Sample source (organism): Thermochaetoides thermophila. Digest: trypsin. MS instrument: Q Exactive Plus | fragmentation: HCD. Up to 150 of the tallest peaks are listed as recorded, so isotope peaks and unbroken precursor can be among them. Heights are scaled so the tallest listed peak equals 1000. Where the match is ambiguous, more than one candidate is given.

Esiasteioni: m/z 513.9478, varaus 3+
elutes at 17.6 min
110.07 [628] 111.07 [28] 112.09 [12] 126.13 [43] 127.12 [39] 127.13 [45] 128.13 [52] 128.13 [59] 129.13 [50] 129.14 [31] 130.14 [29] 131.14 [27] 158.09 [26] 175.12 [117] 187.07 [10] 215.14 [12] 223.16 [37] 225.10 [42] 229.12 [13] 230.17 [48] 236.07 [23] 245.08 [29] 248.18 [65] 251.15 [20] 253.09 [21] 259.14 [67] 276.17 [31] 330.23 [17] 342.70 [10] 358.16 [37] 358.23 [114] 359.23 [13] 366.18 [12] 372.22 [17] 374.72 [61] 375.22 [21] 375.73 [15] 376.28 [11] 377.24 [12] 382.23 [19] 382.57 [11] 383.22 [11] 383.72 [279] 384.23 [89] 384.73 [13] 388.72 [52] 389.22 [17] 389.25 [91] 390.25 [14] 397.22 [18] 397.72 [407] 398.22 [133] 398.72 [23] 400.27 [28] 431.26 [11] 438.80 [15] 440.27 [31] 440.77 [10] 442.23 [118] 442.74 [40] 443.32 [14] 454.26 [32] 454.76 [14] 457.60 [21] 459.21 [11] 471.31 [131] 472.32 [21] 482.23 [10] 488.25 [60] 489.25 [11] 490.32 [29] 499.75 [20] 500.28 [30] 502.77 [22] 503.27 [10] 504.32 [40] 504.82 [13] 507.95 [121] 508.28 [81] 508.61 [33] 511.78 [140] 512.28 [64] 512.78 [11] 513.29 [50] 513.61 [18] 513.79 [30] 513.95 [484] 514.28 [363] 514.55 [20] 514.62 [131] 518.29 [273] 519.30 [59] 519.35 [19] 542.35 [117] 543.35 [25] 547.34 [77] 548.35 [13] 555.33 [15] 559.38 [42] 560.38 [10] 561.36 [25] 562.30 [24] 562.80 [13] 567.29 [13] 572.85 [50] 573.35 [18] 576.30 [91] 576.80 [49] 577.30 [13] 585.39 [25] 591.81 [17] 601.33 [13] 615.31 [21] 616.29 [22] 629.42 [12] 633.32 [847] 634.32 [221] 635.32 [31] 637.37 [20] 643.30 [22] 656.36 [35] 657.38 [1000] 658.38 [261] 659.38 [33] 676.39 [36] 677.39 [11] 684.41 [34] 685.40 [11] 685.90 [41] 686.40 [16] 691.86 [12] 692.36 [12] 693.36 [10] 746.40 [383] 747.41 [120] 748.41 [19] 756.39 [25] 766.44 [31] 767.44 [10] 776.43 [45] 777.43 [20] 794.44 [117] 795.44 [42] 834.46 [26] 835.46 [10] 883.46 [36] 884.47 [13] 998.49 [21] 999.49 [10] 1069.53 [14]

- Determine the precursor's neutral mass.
  1538.822 Da [(m/z − 1.00728) × 3].

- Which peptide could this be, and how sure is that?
  [TMT6plex]-QLADHIDEITR [99%]

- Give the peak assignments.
  110.07 H immonium, 111.07 H immonium iso1, 112.09 R-17 immonium, 126.13 tag reporter, 127.12 tag reporter, 127.13 tag reporter, 128.13 tag reporter, 128.13 tag reporter, 129.13 tag reporter, 129.14 tag reporter, 130.14 tag reporter, 131.14 tag reporter, 158.09 y1-17, 175.12 y1, 187.07 int(AD), 215.14 int(IT), 223.16 int(HI-28), 225.10 int(DH-28), 229.12 int(ID), 230.17 whole tag, 245.08 int(DE), 251.15 int(HI), 253.09 int(DH), 259.14 y2-17, 276.17 y2, 330.23 a1, 358.16 int(IDE), 358.23 b1, 359.23 b1 iso1, 366.18 int(DHI), 372.22 y3-17, 388.72 b5-18^2, 389.22 b5-18^2 iso1, 389.25 y3, 390.25 y3 iso1, 397.72 b5^2, 398.22 b5^2 iso1, 398.72 b5^2 iso2, 442.23 y7^2, 442.74 y7^2 iso1, 443.32 a2, 454.26 b6^2, 454.76 b6^2 iso1, 459.21 int(DEIT), 471.31 b2, 472.32 b2 iso1, 499.75 y8^2, 500.28 y4-18, 502.77 b7-18^2, 503.27 b7-18^2 iso1, 507.95 parent-18^3, 508.28 parent-18^3 iso1, 508.61 parent-18^3 iso2, 511.78 b7^2, 512.28 b7^2 iso1, 512.78 b7^2 iso2, 513.95 parent^3, 514.28 parent^3 iso1, 514.62 parent^3 iso2, 518.29 y4, 519.30 y4 iso1, 542.35 b3, 543.35 b3 iso1, 567.29 b8-18^2, 576.30 b8^2, 576.80 b8^2 iso1, 577.30 b8^2 iso2, 591.81 y10^2, 615.31 y5-18, 616.29 y5-17, 633.32 y5, 634.32 y5 iso1, 635.32 y5 iso2, 657.38 b4, 658.38 b4 iso1, 659.38 b4 iso2, 746.40 y6, 747.41 y6 iso1, 748.41 y6 iso2, 766.44 a5, 767.44 a5 iso1, 776.43 b5-18, 777.43 b5-18 iso1, 794.44 b5, 795.44 b5 iso1, 883.46 y7, 884.47 y7 iso1, 998.49 y8, 999.49 y8 iso1, 1069.53 y9

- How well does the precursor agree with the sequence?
  We calculate m/z 513.9491, so the error is -2.6 ppm.

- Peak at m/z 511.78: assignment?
  m/z 511.78 is b7^2: the first 7 residues (QLADHID), charge 2+.

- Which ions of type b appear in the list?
  b1, b2, b3, b4, b5, b6, b7 and b8.